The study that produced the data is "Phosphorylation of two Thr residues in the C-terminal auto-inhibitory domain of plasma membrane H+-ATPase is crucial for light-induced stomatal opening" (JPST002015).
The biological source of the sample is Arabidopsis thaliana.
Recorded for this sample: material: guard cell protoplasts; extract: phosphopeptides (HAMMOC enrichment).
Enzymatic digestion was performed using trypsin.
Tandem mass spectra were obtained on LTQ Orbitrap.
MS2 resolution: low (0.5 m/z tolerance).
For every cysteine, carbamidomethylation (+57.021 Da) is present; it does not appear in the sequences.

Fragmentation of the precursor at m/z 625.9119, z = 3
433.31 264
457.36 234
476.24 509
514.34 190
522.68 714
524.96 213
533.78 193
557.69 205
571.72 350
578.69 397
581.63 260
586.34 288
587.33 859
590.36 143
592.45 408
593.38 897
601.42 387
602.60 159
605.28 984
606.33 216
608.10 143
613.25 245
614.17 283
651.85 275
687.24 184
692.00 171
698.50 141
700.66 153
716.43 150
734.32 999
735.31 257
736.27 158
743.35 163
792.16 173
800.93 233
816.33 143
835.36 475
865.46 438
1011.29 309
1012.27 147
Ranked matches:
* KDLS(ph)EDENMEEAEEK, probability 99%
Calculated mass: 1874.7129 Da
Precursor error: +0.5 ppm
Explained intensity: 64%
Cleavages seen: 5 of 14
Precursor neutral mass: 1874.714 Da
Peaks accounted for:
433.31 → y7^2+
457.36 → b8-H3PO4^2+
476.24 → y4
522.68 → b9-H3PO4^2+
571.72 → b9^2+
587.33 → b10-H3PO4^2+
593.38 → p-H3PO4^3+
605.28 → y5
606.33 → y5 iso1
651.85 → b11-H3PO4^2+
687.24 → b12-H3PO4^2+
692.00 → b11-H2O^2+
700.66 → b11^2+
734.32 → y6
735.31 → y6 iso1
800.93 → b13^2+
816.33 → b14-H3PO4^2+
865.46 → b14^2+ or y7
1011.29 → b8
1012.27 → b8 iso1